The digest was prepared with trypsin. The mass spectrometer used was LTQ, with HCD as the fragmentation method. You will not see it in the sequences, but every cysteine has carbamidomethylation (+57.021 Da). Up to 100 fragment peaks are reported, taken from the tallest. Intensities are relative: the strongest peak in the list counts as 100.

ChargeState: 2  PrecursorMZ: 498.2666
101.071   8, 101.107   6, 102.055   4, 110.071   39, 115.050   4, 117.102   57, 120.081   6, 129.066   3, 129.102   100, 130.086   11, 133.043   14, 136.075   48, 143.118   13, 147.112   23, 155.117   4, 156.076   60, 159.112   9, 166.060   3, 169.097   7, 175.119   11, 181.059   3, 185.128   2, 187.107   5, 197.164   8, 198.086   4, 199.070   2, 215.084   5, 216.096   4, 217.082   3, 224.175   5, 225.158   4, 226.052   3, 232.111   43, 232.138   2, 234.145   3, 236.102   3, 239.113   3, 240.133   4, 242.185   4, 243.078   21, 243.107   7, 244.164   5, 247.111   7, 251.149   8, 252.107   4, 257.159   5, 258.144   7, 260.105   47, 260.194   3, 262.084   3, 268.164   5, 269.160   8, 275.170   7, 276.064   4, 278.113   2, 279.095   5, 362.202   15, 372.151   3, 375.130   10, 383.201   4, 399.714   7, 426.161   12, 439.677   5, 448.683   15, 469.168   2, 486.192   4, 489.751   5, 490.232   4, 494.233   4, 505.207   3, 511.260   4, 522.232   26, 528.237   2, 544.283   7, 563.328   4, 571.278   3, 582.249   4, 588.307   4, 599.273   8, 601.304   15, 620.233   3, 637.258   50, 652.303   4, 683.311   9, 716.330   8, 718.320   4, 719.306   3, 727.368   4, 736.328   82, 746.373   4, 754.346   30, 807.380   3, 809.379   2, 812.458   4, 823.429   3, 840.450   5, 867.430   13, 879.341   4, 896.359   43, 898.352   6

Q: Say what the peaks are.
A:
ion	m/z
y1	156.076
y2	269.160
y3	383.201
y4	511.260
y6	683.311
y7	754.346
y8	867.430
b2	242.185
b7	727.368
b8	840.450
y2-H2O	251.149
y4-NH3	494.233
y7-H2O	736.328
b2-H2O	224.175
b2-NH3	225.158
b8-NH3	823.429
a1	101.107
a8	812.458
p-NH3++	489.751
internal AGDQ	372.151
immonium Q	101.071
immonium H	110.071

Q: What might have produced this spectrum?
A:
- KLAGDQNLH (prob. 99%)

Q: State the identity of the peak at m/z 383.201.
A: The peak at m/z 383.201 is the ion y3, which here means the last 3 residues (NLH), charge 1+.